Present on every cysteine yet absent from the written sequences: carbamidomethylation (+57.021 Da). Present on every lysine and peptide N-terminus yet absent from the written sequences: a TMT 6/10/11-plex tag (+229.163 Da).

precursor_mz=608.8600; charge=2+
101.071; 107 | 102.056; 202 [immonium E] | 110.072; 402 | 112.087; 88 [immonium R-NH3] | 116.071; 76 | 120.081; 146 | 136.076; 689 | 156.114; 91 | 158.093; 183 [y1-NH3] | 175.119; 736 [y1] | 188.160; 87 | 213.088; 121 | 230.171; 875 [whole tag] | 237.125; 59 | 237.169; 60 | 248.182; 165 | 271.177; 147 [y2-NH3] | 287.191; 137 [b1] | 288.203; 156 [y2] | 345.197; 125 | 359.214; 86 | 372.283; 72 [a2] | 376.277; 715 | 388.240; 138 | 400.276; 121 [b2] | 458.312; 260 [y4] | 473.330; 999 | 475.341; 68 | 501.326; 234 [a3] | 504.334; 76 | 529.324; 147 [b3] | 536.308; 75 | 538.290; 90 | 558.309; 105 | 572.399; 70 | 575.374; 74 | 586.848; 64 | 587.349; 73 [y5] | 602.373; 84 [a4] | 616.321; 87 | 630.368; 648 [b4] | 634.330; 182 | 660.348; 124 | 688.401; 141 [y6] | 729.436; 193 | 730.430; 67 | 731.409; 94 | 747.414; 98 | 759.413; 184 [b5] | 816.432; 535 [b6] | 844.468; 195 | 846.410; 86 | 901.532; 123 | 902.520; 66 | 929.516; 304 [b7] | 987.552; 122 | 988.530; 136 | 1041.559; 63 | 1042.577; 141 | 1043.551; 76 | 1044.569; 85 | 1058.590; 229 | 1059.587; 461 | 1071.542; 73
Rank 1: GLETEGLLR - 99%
Monoisotopic mass: 1215.7026 Da
Precursor mass error: +2.3 ppm
Matched intensity: 42%
Bond coverage: 8 of 8
Source protein: Rho GTPase-activating protein 18 (ARHGAP18, Q8N392)
Location: 357-365
Protein's organism: Homo sapiens
Observed mass: 1215.705 Da

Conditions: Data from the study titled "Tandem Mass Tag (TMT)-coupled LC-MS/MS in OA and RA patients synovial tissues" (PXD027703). The analysed material came from Homo sapiens. Sample conditions: run type: fraction series; material: synovial tissue; mixed groups: rheumatoid arthritis pools and osteoarthritis pools; extract: high pH reversed-phase peptide fraction. Digestion of the proteins employed trypsin. Instrument = Q Exactive; fragmentation = HCD.